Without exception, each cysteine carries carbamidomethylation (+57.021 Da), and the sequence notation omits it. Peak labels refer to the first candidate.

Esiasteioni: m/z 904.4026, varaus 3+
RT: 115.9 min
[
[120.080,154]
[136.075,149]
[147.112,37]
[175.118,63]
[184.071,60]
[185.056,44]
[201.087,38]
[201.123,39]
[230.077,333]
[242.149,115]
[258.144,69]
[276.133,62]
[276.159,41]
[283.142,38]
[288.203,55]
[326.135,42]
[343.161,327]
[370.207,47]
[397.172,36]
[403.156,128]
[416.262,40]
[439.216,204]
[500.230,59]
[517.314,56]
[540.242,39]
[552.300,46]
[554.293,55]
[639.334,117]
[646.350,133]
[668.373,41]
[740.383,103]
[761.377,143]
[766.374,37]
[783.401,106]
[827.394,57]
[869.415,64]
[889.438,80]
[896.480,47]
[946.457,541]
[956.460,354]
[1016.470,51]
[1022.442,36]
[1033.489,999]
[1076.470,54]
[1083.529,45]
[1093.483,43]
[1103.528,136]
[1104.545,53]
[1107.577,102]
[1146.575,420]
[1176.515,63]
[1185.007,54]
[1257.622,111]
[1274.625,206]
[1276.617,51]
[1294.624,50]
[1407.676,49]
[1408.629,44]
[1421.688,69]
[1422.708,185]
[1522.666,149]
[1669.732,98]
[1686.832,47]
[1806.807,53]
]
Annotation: 147.11 y1; 276.16 y2; 439.22 y3; 552.30 y4; 639.33 y5; 740.38 y6; 869.42 y7; 956.46 y8; 1103.53 y9; 1522.67 y12; 1669.73 y13; 1806.81 y14; 1185.01 y19(2+); 230.08 b2; 343.16 b3; 258.14 y2-H2O; 1076.47 y17-NH3(2+); 1176.52 y19-NH3(2+); 326.14 b3-NH3; 397.17 b4-NH3; 120.08 imm(F); 136.08 imm(Y)
Plausible peptides:
- NDLAEFNTHFDNW(+3.99)FSETSLYEK [probable]
Modifications: oxidation to kynurenine on W13
Molecular formula: C122H167N29O42
Calculated mass: 2710.1823 Da
Backbone bonds with an ion: 14 of 21
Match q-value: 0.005
Source protein: Arginine--tRNA ligase (argS, Q932F6)
Location: 246-267

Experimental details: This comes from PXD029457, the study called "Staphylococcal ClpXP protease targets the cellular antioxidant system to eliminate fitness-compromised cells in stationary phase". The biological source of the sample is Staphylococcus aureus. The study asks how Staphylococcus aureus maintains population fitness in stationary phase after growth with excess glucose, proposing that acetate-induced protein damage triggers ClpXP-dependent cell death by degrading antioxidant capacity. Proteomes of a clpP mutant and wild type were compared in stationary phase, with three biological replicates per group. The protease here was trypsin. Measurements were performed with Orbitrap Fusion Lumos as the instrument.